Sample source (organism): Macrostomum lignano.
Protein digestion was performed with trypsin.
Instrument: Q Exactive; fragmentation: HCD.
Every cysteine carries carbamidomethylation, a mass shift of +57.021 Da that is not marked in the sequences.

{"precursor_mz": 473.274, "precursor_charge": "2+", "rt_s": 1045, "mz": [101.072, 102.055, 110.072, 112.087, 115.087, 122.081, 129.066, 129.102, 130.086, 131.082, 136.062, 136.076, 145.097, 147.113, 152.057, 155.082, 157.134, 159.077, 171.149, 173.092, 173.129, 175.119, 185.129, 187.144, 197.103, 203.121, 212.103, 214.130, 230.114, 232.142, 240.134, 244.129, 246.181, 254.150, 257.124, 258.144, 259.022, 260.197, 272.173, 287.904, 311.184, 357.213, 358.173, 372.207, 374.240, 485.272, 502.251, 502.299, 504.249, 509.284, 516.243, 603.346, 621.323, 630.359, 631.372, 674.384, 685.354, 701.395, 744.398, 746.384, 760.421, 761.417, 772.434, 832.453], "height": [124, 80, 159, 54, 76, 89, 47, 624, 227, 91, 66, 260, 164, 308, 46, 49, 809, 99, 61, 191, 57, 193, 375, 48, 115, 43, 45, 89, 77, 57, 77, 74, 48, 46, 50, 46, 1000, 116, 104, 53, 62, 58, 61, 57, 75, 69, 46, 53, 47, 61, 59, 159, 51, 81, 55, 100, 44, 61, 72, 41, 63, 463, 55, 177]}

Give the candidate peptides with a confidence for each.
* LASATQQVK: 99%

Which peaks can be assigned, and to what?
[(157.13, "a2"), (129.10, "y1-H2O"), (761.42, "y7"), (185.13, "b2"), (147.11, "y1"), (130.09, "y1-NH3"), (832.45, "y8"), (603.35, "y5"), (101.07, "imm(Q)"), (674.38, "y6"), (230.11, "int. ASA"), (374.24, "y3"), (485.27, "y4-NH3"), (358.17, "int. TQQ"), (357.21, "y3-NH3"), (372.21, "y7-H2O++"), (502.30, "y4"), (246.18, "y2"), (254.15, "b3-H2O"), (212.10, "int. ASA-H2O")]

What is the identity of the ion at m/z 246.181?
The identity of the m/z 246.181 peak is y2: the last 2 residues (VK), charge 1+.

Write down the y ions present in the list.
y1, y2, y3, y4, y5, y6, y7 and y8.

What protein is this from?
Uncharacterized protein (BOX15_Mlig013748g2, A0A267DSC0), residues 84 to 92 (shared; other genes: 4).

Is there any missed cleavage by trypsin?
None were missed.